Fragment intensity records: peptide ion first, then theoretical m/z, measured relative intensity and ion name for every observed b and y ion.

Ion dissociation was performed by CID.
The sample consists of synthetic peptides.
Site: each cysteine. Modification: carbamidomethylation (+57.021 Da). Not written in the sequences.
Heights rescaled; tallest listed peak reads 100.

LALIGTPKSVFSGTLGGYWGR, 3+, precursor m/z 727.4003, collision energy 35
232.140   2 <y2>; 298.213   8 <b3>; 404.709   3 <y7^2+>; 411.297   7 <b4>; 418.220   12 <y3>;
455.233   3 <y8^2+>; 468.318   3 <b5>; 483.743   3 <y9^2+>; 527.259   5 <y10^2+>; 564.345   3 <b11^2+>;
569.366   6 <b6>; 581.283   14 <y4>; 600.793   4 <y11^2+>; 607.861   3 <b12^2+>; 636.372   5 <b13^2+>;
638.305   37 <y5>; 650.328   29 <y12^2+>; 666.419   3 <b7>; 686.895   10 <b14^2+>; 693.844   5 <y13^2+>;
695.326   100 <y6>; 743.437   7 <b15^2+>; 757.891   5 <y14^2+>; 771.948   22 <b16^2+>; 794.513   3 <b8>;
800.459   11 <b17^2+>; 806.418   5 <y15^2+>; 808.410   8 <y7>; 856.941   3 <y16^2+>; 881.545   9 <b9>;
885.452   16 <y17^2+>; 909.458   3 <y8>; 941.994   6 <y18^2+>; 966.479   11 <y9>; 975.030   15 <b19^2+>;
980.614   4 <b10>; 998.536   5 <y19^2+>; 1003.541   6 <b20^2+>; 1053.511   3 <y10>; 1127.682   5 <b11>;
1214.714   1 <b12>; 1271.736   1 <b13>; 1372.783   1 <b14>

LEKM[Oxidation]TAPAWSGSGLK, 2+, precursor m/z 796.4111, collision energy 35
371.229   6 <b3>; 404.250   2 <y4>; 429.723   2 <b8^2+>; 461.272   3 <y5>; 518.264   9 <b4>;
548.304   12 <y6>; 611.300   2 <y12^2+>; 619.312   6 <b5>; 666.816   12 <b13^2+>; 675.348   83 <y13^2+>;
690.349   40 <b6>; 723.358   3 <b14^2+>; 734.383   10 <y7>; 739.869   10 <y14^2+>; 787.402   87 <b7>;
805.420   3 <y8>; 858.439   4 <b8>; 902.473   100 <y9>; 973.510   22 <y10>; 1044.518   7 <b9>;
1074.558   34 <y11>; 1131.550   2 <b10>; 1221.593   33 <y12>; 1275.604   2 <b12>; 1349.688   1 <y13>;
1445.709   3 <b14>

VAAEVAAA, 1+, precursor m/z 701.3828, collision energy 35
331.198   3 <y4>; 371.193   2 <b4>; 460.240   2 <y5>; 470.261   4 <b5>; 541.298   76 <b6>;
602.314   2 <y7>; 612.335   100 <b7>

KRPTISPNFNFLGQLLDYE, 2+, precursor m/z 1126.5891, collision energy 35
539.235   1 <y4>; 596.388   7 <b5>; 651.851   2 <b11^2+>; 652.319   6 <y5>; 683.420   5 <b6>;
708.393   2 <b12^2+>; 736.904   3 <b13^2+>; 780.473   3 <b7>; 800.933   7 <b14^2+>; 837.399   4 <y7>;
857.475   17 <b15^2+>; 894.516   6 <b8>; 914.017   28 <b16^2+>; 950.483   5 <y8>; 971.531   100 <b17^2+>;
1041.584   9 <b9>; 1053.062   39 <b18^2+>; 1062.542   12 <y18^2+>; 1097.551   4 <y9>; 1155.627   7 <b10>;
1211.594   2 <y10>; 1302.695   12 <b11>; 1358.663   3 <y11>; 1415.779   19 <b12>; 1472.801   6 <b13>;
1569.758   6 <y13>; 1600.859   7 <b14>; 1656.790   4 <y14>; 1713.943   3 <b15>; 1967.975   8 <y17>

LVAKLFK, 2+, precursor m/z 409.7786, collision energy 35
147.113   3 <y1>; 213.160   21 <b2>; 284.197   1 <b3>; 294.181   3 <y2>; 303.702   3 <y5^2+>;
353.237   7 <y6^2+>; 525.376   3 <b5>; 535.360   5 <y4>; 606.397   100 <y5>; 672.444   7 <b6>;
705.466   9 <y6>

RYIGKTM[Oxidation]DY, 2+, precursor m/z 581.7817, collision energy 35
297.108   3 <y2>; 320.172   6 <b2>; 433.256   29 <b3>; 444.144   3 <y3>; 490.277   10 <b4>;
491.245   100 <b8^2+>; 545.191   13 <y4>; 618.372   52 <b5>; 719.420   10 <b6>; 730.308   6 <y6>;
843.392   3 <y7>

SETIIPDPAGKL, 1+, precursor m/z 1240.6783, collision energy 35
388.255   1 <y4>; 431.214   2 <b4>; 485.308   84 <y5>; 544.298   2 <b5>; 600.335   2 <y6>;
697.388   100 <y7>; 810.472   20 <y8>; 923.556   5 <y9>; 924.467   9 <b9>; 981.489   5 <b10>;
1024.604   19 <y10>; 1109.584   12 <b11>; 1153.646   1 <y11>

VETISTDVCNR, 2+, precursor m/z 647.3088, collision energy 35
229.118   15 <b2>; 289.162   5 <y2>; 330.166   15 <b3>; 332.148   2 <y5^2+>; 426.187   3 <y7^2+>;
443.250   14 <b4>; 449.193   30 <y3>; 530.282   7 <b5>; 533.253   21 <y9^2+>; 548.261   15 <y4>;
597.775   6 <y10^2+>; 631.330   5 <b6>; 663.288   28 <y5>; 746.357   10 <b7>; 764.336   40 <y6>;
845.425   8 <b8>; 851.368   100 <y7>; 964.452   20 <y8>; 1005.456   2 <b9>; 1065.499   43 <y9>;
1119.499   4 <b10>